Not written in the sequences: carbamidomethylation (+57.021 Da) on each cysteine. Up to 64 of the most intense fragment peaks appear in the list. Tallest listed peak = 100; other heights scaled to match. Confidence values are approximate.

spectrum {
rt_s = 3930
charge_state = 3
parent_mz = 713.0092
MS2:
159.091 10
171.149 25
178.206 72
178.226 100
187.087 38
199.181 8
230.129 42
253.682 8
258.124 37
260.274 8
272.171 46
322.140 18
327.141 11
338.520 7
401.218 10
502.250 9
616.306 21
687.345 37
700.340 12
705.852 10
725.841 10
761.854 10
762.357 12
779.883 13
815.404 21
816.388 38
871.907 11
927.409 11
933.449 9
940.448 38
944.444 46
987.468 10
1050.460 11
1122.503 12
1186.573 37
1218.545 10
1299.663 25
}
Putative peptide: AWSYAMQLK[+114.0429]QEANTEPR
Match confidence: 0.99
Precursor mass error: -0.0 ppm
Intensity explained: 56%
From protein: Signal recognition particle subunit SRP68 (SRP68, Q9UHB9)
Residues: 134-150
Organism: Homo sapiens
Neutral mass: 2136.006 Da
Order not shown by the fragments: A1-W2, S3-Y4, M6-Q7, N13-T14, P16-R17
Ion assignments: immonium W 159.091; a2 230.129; b2 258.124; y2 272.171; int(SYA) 322.140; b3-H2O 327.141; y3 401.218; y5 616.306; y6 687.345; y11-NH3(2+) 705.852; b11(2+) 725.841; y12(2+) 779.883; y13(2+) 815.404; y7 816.388; y8-NH3 927.409; y15(2+) 940.448; y8 944.444; y9 1186.573; y10 1299.663

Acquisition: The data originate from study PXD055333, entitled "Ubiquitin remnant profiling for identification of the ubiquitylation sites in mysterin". The sample was taken from Homo sapiens. Sample details: strain: HEK293T; material: cells; genotype: mysterin wild type overexpression; extract: K-ε-GG ubiquitin remnant peptide enrichment. Cleaved with trypsin. Precursors were fragmented using HCD; instrument: Orbitrap Fusion Lumos.